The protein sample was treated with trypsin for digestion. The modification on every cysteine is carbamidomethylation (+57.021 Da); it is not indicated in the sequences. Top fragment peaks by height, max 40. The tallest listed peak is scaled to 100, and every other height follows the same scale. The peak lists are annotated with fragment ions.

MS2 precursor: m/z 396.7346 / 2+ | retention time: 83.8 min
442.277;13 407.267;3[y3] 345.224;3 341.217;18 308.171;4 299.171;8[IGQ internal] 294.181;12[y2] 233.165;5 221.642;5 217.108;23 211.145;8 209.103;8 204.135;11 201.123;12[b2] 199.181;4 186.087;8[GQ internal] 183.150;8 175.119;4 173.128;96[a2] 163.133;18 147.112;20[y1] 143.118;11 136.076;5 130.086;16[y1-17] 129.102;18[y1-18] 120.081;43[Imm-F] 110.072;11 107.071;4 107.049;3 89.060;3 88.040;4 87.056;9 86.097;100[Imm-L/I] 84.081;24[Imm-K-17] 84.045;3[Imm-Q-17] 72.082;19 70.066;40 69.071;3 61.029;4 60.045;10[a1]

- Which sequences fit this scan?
  SIGQIFK, probability 0.90

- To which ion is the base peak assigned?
  The ion Imm-L/I accounts for m/z 86.097: the immonium ion of leucine or isoleucine.

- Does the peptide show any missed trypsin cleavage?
  None were missed.

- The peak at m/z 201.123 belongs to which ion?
  m/z 201.123: b2, the first 2 residues (SI), charge 1+.